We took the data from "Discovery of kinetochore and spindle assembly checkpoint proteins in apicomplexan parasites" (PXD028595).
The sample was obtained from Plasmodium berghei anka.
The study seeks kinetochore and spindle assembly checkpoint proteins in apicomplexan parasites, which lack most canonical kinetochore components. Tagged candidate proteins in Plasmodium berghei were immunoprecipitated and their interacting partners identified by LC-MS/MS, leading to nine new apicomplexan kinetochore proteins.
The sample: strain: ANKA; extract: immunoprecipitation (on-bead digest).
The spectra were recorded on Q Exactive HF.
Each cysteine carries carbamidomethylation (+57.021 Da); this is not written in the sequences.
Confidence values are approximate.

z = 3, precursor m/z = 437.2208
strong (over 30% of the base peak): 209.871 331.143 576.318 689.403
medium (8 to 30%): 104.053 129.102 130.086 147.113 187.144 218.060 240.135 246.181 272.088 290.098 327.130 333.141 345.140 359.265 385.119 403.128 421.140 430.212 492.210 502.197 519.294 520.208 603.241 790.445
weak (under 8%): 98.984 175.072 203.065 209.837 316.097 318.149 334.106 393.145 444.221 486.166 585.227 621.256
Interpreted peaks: 147.11: y1 +K, 246.18: y2 +V, 359.27: y3 +L, 519.29: y4 +C, 576.32: y5 +G, 689.40: y6 +L, 790.45: y7 +T, 203.07: b2 +SN[Deamidated], 290.10: b3 +S, 421.14: b4 +M, 520.21: b5 +V, 621.26: b6 +T, 129.10: y1-H2O, 130.09: y1-NH3, 272.09: b3-H2O, 403.13: b4-H2O, 502.20: b5-H2O, 603.24: b6-H2O, 175.07: a2, 393.15: a4, 492.21: a5, 218.06: internal GC, 316.10: internal N[Deamidated]SM-H2O, 318.15: internal SMV, 331.14: internal LGC, 334.11: internal N[Deamidated]SM, 430.21: internal GCLV, 444.22: internal LGCL, 104.05: imm(M)
Best candidate: SN[Deamidated]SMVTLGCLVK
Estimated probability: 99%
Modifications: deamidation on N2; Formula: C54H96N14O19S2; Bonds covered: 10 of 11